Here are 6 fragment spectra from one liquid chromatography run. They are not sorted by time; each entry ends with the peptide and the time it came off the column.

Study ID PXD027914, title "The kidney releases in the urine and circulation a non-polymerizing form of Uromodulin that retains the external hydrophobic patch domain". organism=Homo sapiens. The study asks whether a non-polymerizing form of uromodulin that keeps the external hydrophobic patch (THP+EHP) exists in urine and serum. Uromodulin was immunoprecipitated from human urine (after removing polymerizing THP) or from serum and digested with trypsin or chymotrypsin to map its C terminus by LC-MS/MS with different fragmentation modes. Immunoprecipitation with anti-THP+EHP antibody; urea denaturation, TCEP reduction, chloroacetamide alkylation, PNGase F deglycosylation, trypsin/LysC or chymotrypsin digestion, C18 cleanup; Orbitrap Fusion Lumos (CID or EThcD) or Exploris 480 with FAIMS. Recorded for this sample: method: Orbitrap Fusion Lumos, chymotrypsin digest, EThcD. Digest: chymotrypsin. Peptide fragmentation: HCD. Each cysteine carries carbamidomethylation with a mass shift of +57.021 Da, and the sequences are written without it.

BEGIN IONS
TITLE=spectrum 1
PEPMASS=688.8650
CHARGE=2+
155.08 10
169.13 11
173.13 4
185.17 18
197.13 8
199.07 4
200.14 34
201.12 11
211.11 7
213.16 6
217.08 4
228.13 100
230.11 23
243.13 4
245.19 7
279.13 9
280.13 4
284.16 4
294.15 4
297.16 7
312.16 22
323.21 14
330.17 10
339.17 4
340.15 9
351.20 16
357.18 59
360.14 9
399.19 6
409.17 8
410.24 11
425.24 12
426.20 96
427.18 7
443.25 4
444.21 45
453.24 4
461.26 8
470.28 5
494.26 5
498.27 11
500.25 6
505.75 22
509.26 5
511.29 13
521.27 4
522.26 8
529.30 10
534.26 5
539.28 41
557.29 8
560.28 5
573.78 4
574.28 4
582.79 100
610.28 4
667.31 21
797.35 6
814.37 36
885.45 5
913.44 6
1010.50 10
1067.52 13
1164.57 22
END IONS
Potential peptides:
1. LVPGPVFGSKDNF [high]
Peak identities: 280.13 [y2]; 610.28 [y5]; 667.31 [y6]; 814.37 [y7]; 913.44 [y8]; 1010.50 [y9]; 505.75 [y9^2]; 1067.52 [y10]; 534.26 [y10^2]; 1164.57 [y11]; 582.79 [y11^2]; 213.16 [b2]; 797.35 [y7-NH3]; 573.78 [y11-H2O^2]; 574.28 [y11-NH3^2]; 185.17 [a2]; 351.20 [int(VPGP)]; 498.27 [int(PGPVF)]
tR = 80.3 min

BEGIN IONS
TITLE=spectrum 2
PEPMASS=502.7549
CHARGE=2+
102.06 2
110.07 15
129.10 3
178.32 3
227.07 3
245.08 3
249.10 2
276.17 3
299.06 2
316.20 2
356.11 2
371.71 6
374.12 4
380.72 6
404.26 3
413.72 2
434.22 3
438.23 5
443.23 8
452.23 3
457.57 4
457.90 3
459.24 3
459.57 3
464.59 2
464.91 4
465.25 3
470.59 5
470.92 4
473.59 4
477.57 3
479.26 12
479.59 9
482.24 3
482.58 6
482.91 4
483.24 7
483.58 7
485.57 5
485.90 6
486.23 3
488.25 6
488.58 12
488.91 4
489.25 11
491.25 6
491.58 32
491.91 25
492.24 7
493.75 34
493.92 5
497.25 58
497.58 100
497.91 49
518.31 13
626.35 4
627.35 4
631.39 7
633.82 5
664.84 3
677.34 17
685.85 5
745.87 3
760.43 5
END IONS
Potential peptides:
1. EDEINKRT [high]
Peak identities: 276.17 [y2]; 404.26 [y3]; 518.31 [y4]; 631.39 [y5]; 316.20 [y5^2]; 760.43 [y6]; 380.72 [y6^2]; 438.23 [y7^2]; 245.08 [b2]; 374.12 [b3]; 443.23 [b7^2]; 371.71 [y6-H2O^2]; 227.07 [b2-H2O]; 356.11 [b3-H2O]; 434.22 [b7-H2O^2]; 102.06 [a1]; 493.75 [precursor-H2O^2]
tR = 5.4 min

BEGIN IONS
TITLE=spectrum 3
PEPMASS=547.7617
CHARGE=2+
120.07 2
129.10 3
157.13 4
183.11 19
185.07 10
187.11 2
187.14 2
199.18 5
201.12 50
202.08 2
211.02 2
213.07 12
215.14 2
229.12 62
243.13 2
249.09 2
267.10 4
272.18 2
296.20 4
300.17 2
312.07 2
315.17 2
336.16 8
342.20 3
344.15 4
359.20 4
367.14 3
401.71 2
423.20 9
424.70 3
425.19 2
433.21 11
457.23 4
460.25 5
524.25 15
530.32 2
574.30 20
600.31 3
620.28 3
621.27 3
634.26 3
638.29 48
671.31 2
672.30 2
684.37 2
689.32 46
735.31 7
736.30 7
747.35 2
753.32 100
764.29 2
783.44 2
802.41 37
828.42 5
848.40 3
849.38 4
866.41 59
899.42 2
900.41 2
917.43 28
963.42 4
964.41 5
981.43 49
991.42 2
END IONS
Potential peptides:
1. LDIDNTRM[Oxidation]T [high]
Peak identities: 120.07 [y1]; 267.10 [y2]; 423.20 [y3]; 524.25 [y4]; 638.29 [y5]; 753.32 [y6]; 866.41 [y7]; 981.43 [y8]; 229.12 [b2]; 342.20 [b3]; 457.23 [b4]; 828.42 [b7]; 249.09 [y2-H2O]; 359.20 [y3-CH4SO]; 460.25 [y4-CH4SO]; 574.30 [y5-CH4SO]; 620.28 [y5-H2O]; 621.27 [y5-NH3]; 689.32 [y6-CH4SO]; 735.31 [y6-H2O]; 736.30 [y6-NH3]; 802.41 [y7-CH4SO]; 848.40 [y7-H2O]; 849.38 [y7-NH3]; 424.70 [y7-H2O^2]; 425.19 [y7-NH3^2]; 917.43 [y8-CH4SO]; 963.42 [y8-H2O]; 964.41 [y8-NH3]; 201.12 [a2]; 344.15 [int(DID)]
tR = 18.0 min

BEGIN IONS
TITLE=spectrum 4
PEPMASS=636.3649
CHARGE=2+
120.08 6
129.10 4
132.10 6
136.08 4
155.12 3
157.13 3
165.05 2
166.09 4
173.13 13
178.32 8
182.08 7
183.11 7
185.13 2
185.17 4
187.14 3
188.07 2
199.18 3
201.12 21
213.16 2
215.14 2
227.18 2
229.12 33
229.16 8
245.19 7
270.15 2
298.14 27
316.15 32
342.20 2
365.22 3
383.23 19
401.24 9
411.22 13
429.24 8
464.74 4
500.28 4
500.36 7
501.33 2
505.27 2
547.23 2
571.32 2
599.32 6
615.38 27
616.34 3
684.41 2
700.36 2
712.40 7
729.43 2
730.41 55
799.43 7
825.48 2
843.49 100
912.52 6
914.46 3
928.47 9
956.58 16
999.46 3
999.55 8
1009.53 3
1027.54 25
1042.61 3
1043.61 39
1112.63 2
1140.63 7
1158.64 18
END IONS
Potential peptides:
1. LDSIIDDRVIL [high]
Peak identities: 132.10 [y1]; 245.19 [y2]; 500.36 [y4]; 615.38 [y5]; 730.41 [y6]; 843.49 [y7]; 956.58 [y8]; 1043.61 [y9]; 1158.64 [y10]; 229.12 [b2]; 316.15 [b3]; 429.24 [b4]; 928.47 [b8]; 464.74 [b8^2]; 1027.54 [b9]; 1140.63 [b10]; 227.18 [y2-H2O]; 712.40 [y6-H2O]; 825.48 [y7-H2O]; 298.14 [b3-H2O]; 411.22 [b4-H2O]; 1009.53 [b9-H2O]; 505.27 [b9-H2O^2]; 201.12 [a2]; 401.24 [a4]; 999.55 [a9]; 1112.63 [a10]; 185.17 [int(VI-CO)]; 213.16 [int(VI)]; 342.20 [int(IID)]
tR = 108.6 min

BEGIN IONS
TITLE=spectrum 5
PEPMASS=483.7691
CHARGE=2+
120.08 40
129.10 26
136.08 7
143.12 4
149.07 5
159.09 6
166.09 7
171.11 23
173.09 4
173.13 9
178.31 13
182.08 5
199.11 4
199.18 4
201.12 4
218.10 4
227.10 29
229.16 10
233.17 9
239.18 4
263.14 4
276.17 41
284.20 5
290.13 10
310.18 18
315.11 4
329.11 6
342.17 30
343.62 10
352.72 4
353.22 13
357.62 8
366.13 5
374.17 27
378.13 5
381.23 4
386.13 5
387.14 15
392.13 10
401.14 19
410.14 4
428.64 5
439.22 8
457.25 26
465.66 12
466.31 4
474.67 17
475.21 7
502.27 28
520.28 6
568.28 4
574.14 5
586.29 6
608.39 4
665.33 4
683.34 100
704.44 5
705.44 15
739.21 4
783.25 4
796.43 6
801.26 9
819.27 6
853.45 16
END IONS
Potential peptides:
1. IGIPEFKY [high]
Peak identities: 182.08 [y1]; 310.18 [y2]; 457.25 [y3]; 586.29 [y4]; 683.34 [y5]; 342.17 [y5^2]; 796.43 [y6]; 853.45 [y7]; 171.11 [b2]; 284.20 [b3]; 568.28 [y4-H2O]; 665.33 [y5-H2O]; 143.12 [a2]; 374.17 [int(PEF)]; 502.27 [int(PEFK)]; 120.08 [immonium F]; 136.08 [immonium Y]
tR = 85.1 min

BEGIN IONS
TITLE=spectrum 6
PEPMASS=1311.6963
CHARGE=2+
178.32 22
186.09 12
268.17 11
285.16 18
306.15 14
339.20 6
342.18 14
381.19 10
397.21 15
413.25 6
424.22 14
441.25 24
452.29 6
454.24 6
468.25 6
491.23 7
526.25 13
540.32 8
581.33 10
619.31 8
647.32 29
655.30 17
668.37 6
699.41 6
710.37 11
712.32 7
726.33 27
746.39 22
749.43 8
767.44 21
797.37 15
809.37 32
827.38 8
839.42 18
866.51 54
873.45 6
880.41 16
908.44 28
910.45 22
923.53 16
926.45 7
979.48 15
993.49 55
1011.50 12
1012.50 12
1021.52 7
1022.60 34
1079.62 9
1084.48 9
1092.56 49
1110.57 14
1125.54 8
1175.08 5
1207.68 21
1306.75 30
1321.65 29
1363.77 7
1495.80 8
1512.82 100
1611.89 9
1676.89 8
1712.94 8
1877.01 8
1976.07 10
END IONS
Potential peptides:
1. IAPVAEEEATVPNNKITVVGVGQVGM [high]
Peak identities: 306.15 [y3]; 491.23 [y5]; 647.32 [y7]; 746.39 [y8]; 1512.82 [y15]; 1611.89 [y16]; 1712.94 [y17]; 452.29 [b5]; 581.33 [b6]; 710.37 [b7]; 839.42 [b8]; 910.45 [b9]; 1011.50 [b10]; 1110.57 [b11]; 1676.89 [b16]; 1877.01 [b18]; 1976.07 [b19]; 1495.80 [y15-NH3]; 993.49 [b10-H2O]; 1092.56 [b11-H2O]; 186.09 [int(GQ)]; 268.17 [int(APV)]; 285.16 [int(VGQ)]; 339.20 [int(APVA)]; 342.18 [int(GVGQ)]; 397.21 [int(PVAE)]; 454.24 [int(PNNK)]; 526.25 [int(PVAEE)]; 655.30 [int(PVAEEE)]; 668.37 [int(PNNKIT)]; 1012.50 [b10 iso1]
tR = 112.2 min